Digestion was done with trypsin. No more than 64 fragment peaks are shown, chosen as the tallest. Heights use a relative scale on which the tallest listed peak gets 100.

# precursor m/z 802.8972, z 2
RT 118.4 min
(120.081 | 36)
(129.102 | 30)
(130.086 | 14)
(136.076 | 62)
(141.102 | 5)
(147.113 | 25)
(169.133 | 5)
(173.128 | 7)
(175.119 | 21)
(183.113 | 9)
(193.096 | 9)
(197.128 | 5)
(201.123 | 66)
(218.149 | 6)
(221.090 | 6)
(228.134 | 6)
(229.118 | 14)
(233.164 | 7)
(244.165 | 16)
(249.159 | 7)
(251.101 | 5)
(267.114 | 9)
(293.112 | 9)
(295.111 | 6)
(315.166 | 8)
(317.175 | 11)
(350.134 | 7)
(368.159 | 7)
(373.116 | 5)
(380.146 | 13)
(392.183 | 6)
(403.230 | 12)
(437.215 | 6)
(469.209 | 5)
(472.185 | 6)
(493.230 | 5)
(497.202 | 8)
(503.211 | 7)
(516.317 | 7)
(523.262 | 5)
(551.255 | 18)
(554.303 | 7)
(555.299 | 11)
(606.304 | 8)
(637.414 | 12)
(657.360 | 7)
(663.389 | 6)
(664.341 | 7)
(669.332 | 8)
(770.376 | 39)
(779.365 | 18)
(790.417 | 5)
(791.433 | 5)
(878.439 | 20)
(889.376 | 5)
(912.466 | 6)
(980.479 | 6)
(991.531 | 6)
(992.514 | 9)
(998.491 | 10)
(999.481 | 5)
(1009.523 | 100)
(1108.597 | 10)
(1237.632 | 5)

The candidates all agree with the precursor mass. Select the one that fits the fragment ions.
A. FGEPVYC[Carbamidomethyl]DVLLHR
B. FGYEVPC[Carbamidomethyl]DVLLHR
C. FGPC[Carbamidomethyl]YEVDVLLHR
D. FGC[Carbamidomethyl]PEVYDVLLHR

(B)
The b and y ions that match come to 3 for A, 8 for B, 2 for C and 2 for D.

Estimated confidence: 99%
Labelled peaks: 120.081 = F immonium, 136.076 = Y immonium, 175.119 = y1, 350.134 = internal GYE, 368.159 = b3, 373.116 = internal PC[Carbamidomethyl]D, 392.183 = internal YEV, 469.209 = a4, 472.185 = internal VPC[Carbamidomethyl]D, 497.202 = b4, 637.414 = y5, 912.466 = y7, 1009.523 = y8, 1108.597 = y9, 1237.632 = y10